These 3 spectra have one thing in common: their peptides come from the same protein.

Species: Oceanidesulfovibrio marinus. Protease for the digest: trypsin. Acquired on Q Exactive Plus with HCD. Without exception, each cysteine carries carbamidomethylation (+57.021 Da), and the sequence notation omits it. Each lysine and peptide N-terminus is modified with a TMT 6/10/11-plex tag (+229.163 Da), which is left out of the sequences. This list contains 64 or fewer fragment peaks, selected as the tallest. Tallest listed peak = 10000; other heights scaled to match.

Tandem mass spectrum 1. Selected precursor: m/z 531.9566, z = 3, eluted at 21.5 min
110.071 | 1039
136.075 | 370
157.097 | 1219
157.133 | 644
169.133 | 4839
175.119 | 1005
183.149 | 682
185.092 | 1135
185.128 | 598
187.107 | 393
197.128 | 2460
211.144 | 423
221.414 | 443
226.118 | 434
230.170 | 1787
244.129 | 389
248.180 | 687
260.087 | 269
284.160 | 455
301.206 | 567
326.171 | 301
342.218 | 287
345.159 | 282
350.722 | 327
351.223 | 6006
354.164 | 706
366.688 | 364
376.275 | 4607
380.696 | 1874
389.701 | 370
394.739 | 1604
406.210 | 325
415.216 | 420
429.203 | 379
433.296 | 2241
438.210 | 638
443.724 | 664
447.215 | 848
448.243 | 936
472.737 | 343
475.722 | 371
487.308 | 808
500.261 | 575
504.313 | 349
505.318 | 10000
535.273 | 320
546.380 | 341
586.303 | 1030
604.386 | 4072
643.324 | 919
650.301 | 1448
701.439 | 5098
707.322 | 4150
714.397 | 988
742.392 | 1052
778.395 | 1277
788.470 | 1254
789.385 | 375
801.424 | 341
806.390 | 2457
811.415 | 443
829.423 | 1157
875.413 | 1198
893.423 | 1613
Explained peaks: int GV (157.097), int PV-CO (169.133), int SP (185.092), int VS (187.107), int PV (197.128), int GVS-H2O (226.118), cleaved tag (230.170), int GVS (244.129), int SDG (260.087), int VSP (284.160), b1 (301.206), int PVE (326.171), y4-H2O^2 (342.218), y4^2 (351.223), y1 (376.275), y5^2 (394.739), b2 (448.243), y2-H2O (487.308), y2 (505.318), b3 (535.273), b4-CH4SO (586.303), y3 (604.386), b5-CH4SO (643.324), b4 (650.301), y4 (701.439), b5 (707.322), b6-CH4SO (742.392), a6 (778.395), y5 (788.470), b6 (806.390), b7-CH4SO (829.423), b7-H2O (875.413), b7 (893.423)
Proposed peptides:
1) AM(+15.99)SDGVSPVEK 99%

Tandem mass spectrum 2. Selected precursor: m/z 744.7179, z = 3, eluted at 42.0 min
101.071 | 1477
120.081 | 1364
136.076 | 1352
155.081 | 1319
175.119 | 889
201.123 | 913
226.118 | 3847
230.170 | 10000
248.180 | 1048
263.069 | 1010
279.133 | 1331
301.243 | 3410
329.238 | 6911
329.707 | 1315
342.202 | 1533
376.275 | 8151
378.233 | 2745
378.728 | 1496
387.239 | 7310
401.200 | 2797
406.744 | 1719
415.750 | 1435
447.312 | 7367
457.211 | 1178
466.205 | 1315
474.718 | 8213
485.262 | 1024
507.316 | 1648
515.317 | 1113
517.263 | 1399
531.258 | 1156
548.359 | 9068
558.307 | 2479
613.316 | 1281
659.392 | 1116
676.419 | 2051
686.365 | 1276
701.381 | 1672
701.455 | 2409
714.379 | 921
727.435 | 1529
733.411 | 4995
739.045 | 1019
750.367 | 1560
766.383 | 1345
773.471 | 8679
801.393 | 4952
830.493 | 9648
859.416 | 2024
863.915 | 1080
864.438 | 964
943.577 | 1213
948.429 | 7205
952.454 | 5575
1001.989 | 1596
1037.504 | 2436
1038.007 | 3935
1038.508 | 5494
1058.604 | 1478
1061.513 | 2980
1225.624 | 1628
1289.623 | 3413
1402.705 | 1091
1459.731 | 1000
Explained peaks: immonium F (120.081), immonium Y (136.076), cleaved tag (230.170), a1 (301.243), b1 (329.238), y1 (376.275), y2 (507.316), b2 (515.317), b4 (701.381), y4 (733.411), precursor-NH3^3 (739.045), b10^2 (750.367), y10^2 (766.383), y12^2 (859.416), b5 (864.438), y13^2 (952.454)
Proposed peptides:
1) VWGEYACFTRPEMK 99%
Likely interfering peptide: VNDQDM(+15.99)ILDIGPQTAK, 3+, precursor 744.74. Ions: y2 (447.312), y3 (548.359), b3 (558.307), y4 (676.419), b4 (686.365), y5 (773.471), b5 (801.393), y6 (830.493), y7 (943.577), b6 (948.429), y8 (1058.604), b7 (1061.513), b9 (1289.623), b10 (1402.705), b11 (1459.731)

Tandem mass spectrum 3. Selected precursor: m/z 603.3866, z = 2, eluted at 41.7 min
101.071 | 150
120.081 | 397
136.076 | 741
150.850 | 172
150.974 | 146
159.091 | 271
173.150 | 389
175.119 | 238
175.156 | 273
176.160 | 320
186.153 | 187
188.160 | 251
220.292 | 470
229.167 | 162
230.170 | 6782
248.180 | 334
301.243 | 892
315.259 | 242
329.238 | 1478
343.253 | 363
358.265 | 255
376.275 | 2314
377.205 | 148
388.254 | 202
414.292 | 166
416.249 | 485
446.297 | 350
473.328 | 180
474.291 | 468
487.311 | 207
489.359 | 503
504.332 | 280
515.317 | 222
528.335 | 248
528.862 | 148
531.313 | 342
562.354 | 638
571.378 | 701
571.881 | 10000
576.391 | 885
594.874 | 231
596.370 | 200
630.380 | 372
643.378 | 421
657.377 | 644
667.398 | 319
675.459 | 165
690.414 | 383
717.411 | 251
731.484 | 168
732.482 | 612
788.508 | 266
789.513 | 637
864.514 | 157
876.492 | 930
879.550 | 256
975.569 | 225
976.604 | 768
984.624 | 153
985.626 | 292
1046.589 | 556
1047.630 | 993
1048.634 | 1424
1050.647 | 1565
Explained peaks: immonium F (120.081), cleaved tag (230.170), y1-H2O (358.265), y1 (376.275), a2 (446.297), b2 (474.291), y2 (489.359), b3 (531.313), y3 (576.391), precursor-NH3^2 (594.874), b4 (630.380), y4 (675.459), b5 (717.411), y5 (732.482), y6 (879.550)
Proposed peptides:
1) PFGVSLK 99%

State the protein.
pre-crRNA processing endonuclease (cas5c, A0ABX6NI09).

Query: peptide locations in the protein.
PFGVSLK (2-8), VWGEYACFTRPEMK (9-22), AMSDGVSPVEK (84-94).

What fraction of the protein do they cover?
Coverage 14% (32/227 residues).